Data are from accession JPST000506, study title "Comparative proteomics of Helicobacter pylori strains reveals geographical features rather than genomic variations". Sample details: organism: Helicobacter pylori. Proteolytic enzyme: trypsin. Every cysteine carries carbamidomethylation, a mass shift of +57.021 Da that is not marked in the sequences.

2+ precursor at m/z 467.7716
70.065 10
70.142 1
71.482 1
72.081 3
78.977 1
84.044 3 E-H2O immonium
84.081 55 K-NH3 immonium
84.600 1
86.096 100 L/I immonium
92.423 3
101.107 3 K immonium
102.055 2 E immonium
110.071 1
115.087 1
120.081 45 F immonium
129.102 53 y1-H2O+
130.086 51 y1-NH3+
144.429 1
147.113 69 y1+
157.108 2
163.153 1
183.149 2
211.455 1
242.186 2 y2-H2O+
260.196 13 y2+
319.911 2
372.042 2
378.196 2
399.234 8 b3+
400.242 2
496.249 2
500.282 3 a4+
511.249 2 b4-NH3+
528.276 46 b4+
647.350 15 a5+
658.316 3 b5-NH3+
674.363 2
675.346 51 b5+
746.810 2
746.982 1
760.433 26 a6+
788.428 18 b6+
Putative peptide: RIEEFLK
How sure: highly likely
Next best: n/a
PTMs: none | Molecular formula: C43H71N11O12 | Intensity explained: 93% | Backbone bonds with an ion: 4 of 6 | From protein: Glutamate--tRNA ligase 1 (gltX1, Q9ZLZ7) | Position in protein: 456-462 | Taxon: Helicobacter pylori